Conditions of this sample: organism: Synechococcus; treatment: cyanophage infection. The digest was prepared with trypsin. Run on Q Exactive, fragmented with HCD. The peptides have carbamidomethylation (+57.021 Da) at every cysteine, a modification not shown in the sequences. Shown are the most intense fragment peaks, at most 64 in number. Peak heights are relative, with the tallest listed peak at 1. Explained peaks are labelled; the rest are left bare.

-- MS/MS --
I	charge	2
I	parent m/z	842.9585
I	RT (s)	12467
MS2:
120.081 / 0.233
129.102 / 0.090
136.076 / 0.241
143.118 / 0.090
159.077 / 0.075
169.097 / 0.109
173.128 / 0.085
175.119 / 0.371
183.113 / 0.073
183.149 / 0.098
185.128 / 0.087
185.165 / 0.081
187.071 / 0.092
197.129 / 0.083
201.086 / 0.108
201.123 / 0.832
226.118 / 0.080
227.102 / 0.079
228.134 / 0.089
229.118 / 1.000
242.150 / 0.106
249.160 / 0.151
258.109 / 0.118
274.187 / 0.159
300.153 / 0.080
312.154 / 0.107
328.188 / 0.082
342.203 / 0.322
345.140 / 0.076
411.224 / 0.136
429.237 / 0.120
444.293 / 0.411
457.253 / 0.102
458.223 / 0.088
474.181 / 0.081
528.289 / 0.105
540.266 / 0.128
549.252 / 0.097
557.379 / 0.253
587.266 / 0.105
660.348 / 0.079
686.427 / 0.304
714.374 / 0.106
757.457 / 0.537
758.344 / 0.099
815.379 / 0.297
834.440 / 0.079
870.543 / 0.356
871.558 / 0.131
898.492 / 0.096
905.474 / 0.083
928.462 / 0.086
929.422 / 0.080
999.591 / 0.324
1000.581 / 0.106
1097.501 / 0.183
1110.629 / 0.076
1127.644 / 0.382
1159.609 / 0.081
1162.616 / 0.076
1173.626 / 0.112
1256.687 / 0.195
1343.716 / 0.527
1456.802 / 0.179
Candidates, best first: none found